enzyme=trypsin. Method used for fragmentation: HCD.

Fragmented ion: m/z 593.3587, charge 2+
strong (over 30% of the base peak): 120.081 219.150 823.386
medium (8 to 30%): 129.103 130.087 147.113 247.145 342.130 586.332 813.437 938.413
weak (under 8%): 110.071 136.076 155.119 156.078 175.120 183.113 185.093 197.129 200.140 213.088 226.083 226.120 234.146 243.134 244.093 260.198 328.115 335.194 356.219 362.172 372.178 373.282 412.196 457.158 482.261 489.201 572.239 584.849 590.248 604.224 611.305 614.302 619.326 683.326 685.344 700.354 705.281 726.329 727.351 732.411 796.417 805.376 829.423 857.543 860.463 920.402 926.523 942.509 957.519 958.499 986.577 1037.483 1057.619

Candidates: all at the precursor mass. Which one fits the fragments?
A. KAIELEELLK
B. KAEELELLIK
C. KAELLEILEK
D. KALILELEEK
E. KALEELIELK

B: KAEELELLIK. Per candidate, the matched b and y ions number 8 for A, 10 for B, 5 for C, 4 for D and 6 for E.

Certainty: 0.99
Peak identities: 147.113 -> y1, 260.198 -> y2, 373.282 -> y3, 857.543 -> y7, 986.577 -> y8, 1057.619 -> y9, 200.140 -> b2, 700.354 -> b6, 813.437 -> b7, 926.523 -> b8, 129.103 -> y1-H2O, 130.087 -> y1-NH3, 183.113 -> b2-NH3, 683.326 -> b6-NH3, 796.417 -> b7-NH3, 584.849 -> precursor-NH3++